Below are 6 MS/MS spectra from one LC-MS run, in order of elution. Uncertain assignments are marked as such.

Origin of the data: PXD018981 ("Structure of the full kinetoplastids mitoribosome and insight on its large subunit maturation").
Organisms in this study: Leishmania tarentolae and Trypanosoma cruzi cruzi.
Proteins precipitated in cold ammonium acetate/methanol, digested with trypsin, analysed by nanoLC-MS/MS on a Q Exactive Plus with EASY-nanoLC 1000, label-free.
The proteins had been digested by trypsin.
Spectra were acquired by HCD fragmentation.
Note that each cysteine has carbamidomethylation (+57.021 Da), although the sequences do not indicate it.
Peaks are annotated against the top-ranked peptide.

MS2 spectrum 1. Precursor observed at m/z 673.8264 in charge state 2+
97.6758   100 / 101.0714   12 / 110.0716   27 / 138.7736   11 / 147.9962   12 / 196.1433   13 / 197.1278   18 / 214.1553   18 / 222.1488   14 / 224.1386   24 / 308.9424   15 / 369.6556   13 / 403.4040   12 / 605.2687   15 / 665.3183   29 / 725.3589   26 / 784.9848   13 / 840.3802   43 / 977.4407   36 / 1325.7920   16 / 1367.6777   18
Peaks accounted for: 725.3589 (y6); 840.3802 (y7); 977.4407 (y8); 224.1386 (b2-18); 605.2687 (b5-17); 101.0714 (a1); 214.1553 (a2); 665.3183 (precursor-17^2); 110.0716 (immonium H)
Best hit: QLQHDAQYTSR
Conf.: 0.90
Competing matches: -

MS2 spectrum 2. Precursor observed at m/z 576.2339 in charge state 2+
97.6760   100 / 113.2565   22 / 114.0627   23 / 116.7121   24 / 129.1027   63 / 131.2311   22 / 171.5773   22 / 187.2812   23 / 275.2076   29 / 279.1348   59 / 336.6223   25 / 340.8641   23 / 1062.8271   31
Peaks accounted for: 279.1348 (y2)
Best hit: NDEDRENPY
Conf.: 0.60
Competing matches: anything else [0.40]

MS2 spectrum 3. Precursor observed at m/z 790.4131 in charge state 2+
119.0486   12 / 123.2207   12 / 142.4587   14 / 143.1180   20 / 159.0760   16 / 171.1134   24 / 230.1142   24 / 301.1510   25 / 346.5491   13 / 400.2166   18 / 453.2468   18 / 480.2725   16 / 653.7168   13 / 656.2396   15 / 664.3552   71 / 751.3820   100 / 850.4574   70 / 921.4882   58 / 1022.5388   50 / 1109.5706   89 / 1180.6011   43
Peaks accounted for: 480.2725 (y4); 664.3552 (y6); 751.3820 (y7); 850.4574 (y8); 921.4882 (y9); 1022.5388 (y10); 1109.5706 (y11); 1180.6011 (y12); 171.1134 (b2); 400.2166 (b5); 453.2468 (b6-18); 143.1180 (a2); 159.0760 (internal TG); 230.1142 (internal ATG); 301.1510 (internal ATGA)
Best hit: VATGAASTAVSPSPHAR
Conf.: 0.99
Competing matches: -

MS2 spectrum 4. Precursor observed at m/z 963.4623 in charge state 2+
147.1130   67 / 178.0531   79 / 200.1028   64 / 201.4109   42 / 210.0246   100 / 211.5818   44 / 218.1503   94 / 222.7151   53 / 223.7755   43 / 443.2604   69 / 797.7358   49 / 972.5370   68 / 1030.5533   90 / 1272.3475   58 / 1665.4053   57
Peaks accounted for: 147.1130 (y1); 218.1503 (y2); 972.5370 (y9); 200.1028 (b2)
Best hit: AQESDASHQAALLEQEAK
Conf.: 0.60
Competing matches: anything else [0.40]

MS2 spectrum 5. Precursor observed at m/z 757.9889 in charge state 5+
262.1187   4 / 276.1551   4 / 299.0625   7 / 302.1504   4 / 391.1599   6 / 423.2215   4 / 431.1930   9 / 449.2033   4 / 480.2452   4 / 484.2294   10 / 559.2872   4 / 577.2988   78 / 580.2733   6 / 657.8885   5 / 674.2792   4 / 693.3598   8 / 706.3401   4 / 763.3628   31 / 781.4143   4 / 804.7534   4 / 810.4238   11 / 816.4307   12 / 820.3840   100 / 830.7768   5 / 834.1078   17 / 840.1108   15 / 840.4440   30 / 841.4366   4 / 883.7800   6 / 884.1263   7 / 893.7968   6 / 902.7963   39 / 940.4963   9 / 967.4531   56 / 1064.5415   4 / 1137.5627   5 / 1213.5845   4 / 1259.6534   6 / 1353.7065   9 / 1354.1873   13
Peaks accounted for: 276.1551 (y2); 423.2215 (y3); 480.2452 (y4); 577.2988 (y5); 706.3401 (y6); 763.3628 (y7); 820.3840 (y8); 967.4531 (y9); 484.2294 (y9^2); 1137.5627 (y11); 580.2733 (b5); 693.3598 (b6); 1213.5845 (b11); 816.4307 (b22^3); 1259.6534 (b23^2); 840.1108 (b23^3); 883.7800 (b24^3); 902.7963 (b25^3); 940.4963 (b26^3); 559.2872 (y5-18); 262.1187 (internal FGG); 302.1504 (internal PGF); 391.1599 (internal FGGE); 431.1930 (internal EPGF); 840.4440 (b23^3+i)
Best hit: ALEEHIQSAAYKELHRPALTTSAMGLFGGEPGFEK
Conf.: 0.90
Competing matches: -

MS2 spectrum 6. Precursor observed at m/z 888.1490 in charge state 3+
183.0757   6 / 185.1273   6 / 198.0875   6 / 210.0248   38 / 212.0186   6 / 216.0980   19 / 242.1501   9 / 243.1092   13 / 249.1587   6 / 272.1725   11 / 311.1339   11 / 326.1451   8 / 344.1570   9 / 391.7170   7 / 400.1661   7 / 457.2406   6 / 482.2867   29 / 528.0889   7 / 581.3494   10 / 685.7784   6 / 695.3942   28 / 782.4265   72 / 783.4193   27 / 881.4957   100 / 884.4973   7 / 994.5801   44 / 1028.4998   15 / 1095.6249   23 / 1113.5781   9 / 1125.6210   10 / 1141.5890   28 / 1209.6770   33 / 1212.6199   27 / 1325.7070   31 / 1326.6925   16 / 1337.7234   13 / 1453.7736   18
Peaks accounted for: 482.2867 (y4); 581.3494 (y5); 695.3942 (y6); 782.4265 (y7); 391.7170 (y7^2); 881.4957 (y8); 994.5801 (y9); 1095.6249 (y10); 1209.6770 (y11); 1337.7234 (y12); 1028.4998 (b9); 1141.5890 (b10); 1212.6199 (b11); 1325.7070 (b12); 1453.7736 (b13); 183.0757 (b2-18); 311.1339 (b3-18); 185.1273 (internal IA); 198.0875 (internal QS-18); 216.0980 (internal QS); 242.1501 (internal LQ); 243.1092 (internal QN); 326.1451 (internal QNT-18); 344.1570 (internal QNT); 457.2406 (internal LQNT)
Best hit: EAQSLDDRIIALQNTLVSNVGHIR
Conf.: 0.99
Competing matches: -